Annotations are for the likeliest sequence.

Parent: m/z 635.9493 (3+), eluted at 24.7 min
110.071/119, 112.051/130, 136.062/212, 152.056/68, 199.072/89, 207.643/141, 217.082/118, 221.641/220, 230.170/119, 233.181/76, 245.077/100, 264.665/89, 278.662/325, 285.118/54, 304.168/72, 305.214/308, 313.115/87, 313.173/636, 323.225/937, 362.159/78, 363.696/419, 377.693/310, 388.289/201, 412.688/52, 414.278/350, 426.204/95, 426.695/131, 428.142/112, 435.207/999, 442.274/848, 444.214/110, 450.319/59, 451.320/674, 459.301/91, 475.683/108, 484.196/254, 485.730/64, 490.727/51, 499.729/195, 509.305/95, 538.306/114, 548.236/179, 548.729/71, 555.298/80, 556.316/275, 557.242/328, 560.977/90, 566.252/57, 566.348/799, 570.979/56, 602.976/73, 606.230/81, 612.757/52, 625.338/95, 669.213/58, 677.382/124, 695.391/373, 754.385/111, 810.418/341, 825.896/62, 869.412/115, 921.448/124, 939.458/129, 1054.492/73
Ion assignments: b5-H3PO4(2+) = 435.207; b1 = 442.274; y2 = 566.348; y1 = 451.320; b3-H3PO4(2+) = 313.173; y3 = 695.391; a1 = 414.278; y4 = 810.418; b7-H3PO4(2+) = 557.242; b2(2+) = 278.662; b4-H3PO4(2+) = 377.693; intact tag = 305.214; b2 = 556.316; b5(2+) = 484.196; b1(2+) = 221.641; b6-H3PO4(2+) = 499.729; y5 = 939.458; y3-H2O = 677.382; y5-H2O = 921.448; immonium H = 110.071; internal ED-CO = 217.082; b5-H3PO4 = 869.412; b2-H2O = 538.306; b4-H3PO4 = 754.385; b5-NH3(2+) = 475.683; internal ED = 245.077; b3-H3PO4 = 625.338; b7(2+) = 606.230; b3(2+) = 362.159; y6 = 1054.492
ID: (tmtpro)-HNS(ph)EDEDEDK(tmtpro) (99%)
PTMs: a TMTpro tag on the N-terminus, phosphorylation on S3 and a TMTpro tag on K10
Elemental formula: C62[13C]14H119N16[15N]4O34P
Monoisotopic mass: 1904.8286 Da
Intensity explained: 67%
Measured neutral mass: 1904.826 Da
Cleavage: one end was not made by the enzyme

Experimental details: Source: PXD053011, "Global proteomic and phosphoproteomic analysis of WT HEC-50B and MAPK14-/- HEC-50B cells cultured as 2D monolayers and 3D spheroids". Sample species: Homo sapiens. Recorded for this sample: strain: HEC-50B; material: cells; time: 12 days culture; extract: phosphopeptides (Fe-NTA enrichment); mixed conditions: wild type and MAPK14 knockout, 2D monolayer and 3D spheroid; fraction: 3. Protein digestion was performed with trypsin. Spectra were acquired by HCD fragmentation; the instrument was Orbitrap Exploris 480.